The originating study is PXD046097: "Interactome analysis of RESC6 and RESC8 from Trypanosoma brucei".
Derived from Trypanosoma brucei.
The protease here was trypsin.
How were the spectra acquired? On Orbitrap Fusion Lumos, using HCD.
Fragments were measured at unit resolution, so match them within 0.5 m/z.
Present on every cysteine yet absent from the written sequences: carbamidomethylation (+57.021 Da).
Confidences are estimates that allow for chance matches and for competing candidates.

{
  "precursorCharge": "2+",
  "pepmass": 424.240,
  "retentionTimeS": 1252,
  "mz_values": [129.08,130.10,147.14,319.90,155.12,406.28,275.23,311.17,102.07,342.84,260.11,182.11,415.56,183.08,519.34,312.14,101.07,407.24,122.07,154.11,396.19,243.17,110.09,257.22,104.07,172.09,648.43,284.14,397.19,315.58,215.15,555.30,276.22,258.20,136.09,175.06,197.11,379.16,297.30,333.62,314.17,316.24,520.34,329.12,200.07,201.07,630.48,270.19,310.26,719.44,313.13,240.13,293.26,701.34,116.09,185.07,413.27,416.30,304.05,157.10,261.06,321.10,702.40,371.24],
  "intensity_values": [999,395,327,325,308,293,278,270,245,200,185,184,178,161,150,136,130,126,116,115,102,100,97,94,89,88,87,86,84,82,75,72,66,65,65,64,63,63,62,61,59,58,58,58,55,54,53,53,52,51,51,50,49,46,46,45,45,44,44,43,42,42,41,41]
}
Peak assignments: 129.08 y1-H2O | 147.14 y1 | 406.28 y3 | 275.23 y2 | 311.17 b3-H2O | 260.11 y4++ | 182.11 b2-H2O | 415.56 precursor-H2O++ | 519.34 y4 | 101.07 a1 | 257.22 y2-H2O | 104.07 Imm-M | 172.09 a2 | 648.43 y5 | 555.30 b5-H2O | 520.34 y4 isotope | 329.12 b3 | 200.07 b2 | 630.48 y5-H2O | 719.44 y6
Top hit: QAELMKK
Confidence: 0.99
Modified residues: none
Calculated mass: 846.4633 Da
Share of listed intensity explained: 47%
Bonds covered: 6 of 6
Observed mass: 846.465 Da